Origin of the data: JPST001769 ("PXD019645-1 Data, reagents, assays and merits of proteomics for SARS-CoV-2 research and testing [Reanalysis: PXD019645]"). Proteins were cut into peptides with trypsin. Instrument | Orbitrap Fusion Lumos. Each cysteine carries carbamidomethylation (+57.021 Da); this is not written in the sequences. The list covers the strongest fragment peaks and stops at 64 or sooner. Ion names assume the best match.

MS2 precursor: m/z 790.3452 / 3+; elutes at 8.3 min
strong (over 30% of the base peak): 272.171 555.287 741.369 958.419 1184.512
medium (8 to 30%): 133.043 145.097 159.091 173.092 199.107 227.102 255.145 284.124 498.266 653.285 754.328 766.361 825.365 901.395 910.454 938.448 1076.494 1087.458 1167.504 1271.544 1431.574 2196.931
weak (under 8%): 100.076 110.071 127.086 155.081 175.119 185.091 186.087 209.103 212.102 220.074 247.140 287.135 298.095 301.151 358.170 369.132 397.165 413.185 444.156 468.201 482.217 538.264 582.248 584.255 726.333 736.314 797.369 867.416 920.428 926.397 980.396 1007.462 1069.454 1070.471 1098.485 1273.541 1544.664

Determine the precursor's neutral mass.
Evaluating 3 × (m/z − 1.00728) gives 2368.014 Da.

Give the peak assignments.
mz,ion
110.071,immonium H
133.043,immonium C(cam)
145.097,a2
155.081,b2-H2O
159.091,immonium W
173.092,b2
175.119,y1
185.091,int SP
186.087,int GQ
199.107,int PE-CO
209.103,int HA
212.102,b3-H2O
227.102,int PE
255.145,y2-NH3
272.171,y2
284.124,int PEG
287.135,int TGQ
298.095,int CH
358.170,b4
369.132,int CHA
397.165,int VCH
413.185,b8++
444.156,int PEGC
468.201,int VCHA
482.217,int CHAL
498.266,y4
538.264,y5-NH3
555.287,y5
584.255,b11-H2O++
726.333,a7
736.314,b7-H2O
741.369,y6
754.328,b7
797.369,a8
825.365,b8
901.395,y7
910.454,a9
938.448,b9
958.419,y8
1069.454,y9-H2O
1087.458,y9
1098.485,b10
1167.504,b11-H2O
1184.512,y10
1271.544,y11
1431.574,y12
1544.664,y13
2196.931,y19

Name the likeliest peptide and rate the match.
ATGQVCHALCSPEGCWGPEPR
Conf.: high, 99%

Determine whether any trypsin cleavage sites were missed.
Missed sites: 0.

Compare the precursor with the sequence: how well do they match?
Against the calculated m/z of 790.3455, the error is -0.4 ppm.

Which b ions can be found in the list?
b2, b4, b7, b8, b9 and b10.